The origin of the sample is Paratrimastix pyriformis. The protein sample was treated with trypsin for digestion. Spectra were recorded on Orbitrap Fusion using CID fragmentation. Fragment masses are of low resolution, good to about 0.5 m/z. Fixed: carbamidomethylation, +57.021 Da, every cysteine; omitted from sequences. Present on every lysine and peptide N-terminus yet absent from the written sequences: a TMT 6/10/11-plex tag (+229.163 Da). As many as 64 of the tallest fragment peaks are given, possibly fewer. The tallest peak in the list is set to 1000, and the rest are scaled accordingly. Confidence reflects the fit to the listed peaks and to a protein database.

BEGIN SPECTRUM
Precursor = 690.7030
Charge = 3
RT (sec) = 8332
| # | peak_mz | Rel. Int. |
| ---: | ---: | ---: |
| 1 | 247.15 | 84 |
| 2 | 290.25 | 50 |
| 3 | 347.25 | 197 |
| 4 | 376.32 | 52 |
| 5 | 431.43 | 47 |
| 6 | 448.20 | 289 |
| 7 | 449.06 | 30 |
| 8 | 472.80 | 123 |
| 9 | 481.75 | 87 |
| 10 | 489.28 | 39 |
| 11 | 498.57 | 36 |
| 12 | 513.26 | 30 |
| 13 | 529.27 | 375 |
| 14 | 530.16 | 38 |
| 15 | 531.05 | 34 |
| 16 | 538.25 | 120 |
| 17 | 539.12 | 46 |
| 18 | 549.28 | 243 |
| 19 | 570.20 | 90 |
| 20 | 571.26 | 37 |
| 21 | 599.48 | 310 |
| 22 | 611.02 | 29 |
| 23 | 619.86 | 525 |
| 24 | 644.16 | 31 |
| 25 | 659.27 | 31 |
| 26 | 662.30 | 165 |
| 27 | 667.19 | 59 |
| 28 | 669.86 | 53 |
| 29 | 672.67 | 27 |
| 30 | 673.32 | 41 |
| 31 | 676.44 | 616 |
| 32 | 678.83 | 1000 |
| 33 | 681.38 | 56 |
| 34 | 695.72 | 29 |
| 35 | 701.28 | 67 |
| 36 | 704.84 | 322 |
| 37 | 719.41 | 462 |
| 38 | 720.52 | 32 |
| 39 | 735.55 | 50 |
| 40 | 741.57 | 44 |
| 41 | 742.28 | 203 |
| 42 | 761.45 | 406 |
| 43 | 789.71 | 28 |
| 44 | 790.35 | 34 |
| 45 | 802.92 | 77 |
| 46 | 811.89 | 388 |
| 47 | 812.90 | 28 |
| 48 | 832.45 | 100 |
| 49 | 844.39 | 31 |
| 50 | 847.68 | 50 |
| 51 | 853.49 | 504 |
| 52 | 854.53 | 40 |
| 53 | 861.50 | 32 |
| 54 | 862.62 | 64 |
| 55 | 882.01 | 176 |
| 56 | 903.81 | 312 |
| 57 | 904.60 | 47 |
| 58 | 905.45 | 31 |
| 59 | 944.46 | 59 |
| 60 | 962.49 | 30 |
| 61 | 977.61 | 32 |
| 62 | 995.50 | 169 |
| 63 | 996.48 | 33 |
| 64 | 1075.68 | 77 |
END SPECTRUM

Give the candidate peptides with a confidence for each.
ADSSSLATIYLGLTTGDR (0.99)

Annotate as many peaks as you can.
290.25 [y2]; 347.25 [y3]; 448.20 [y4]; 449.06 [y4 iso1]; 481.75 [b8++]; 529.27 [b9-H2O++]; 538.25 [b9++]; 549.28 [y5]; 619.86 [b10++]; 659.27 [b5-H2O]; 662.30 [y6]; 676.44 [b11++]; 704.84 [b12++]; 719.41 [y7]; 720.52 [y7 iso1]; 761.45 [b13++]; 790.35 [b6]; 811.89 [b14++]; 832.45 [y8]; 853.49 [b15-H2O++]; 861.50 [b7]; 862.62 [b15++]; 882.01 [b16-H2O++]; 944.46 [b8-H2O]; 962.49 [b8]; 995.50 [y9]; 996.48 [y9 iso1]; 1075.68 [b9]

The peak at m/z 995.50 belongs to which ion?
The peak at m/z 995.50 is the ion y9, which here means the last 9 residues (YLGLTTGDR), charge 1+.

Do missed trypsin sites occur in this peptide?
It has none.

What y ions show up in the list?
y2, y3, y4, y5, y6, y7, y8 and y9.

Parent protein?
Carbohydrate-binding family 6 protein (PAPYR_5416, A0ABQ8UME9), residues 671 to 688.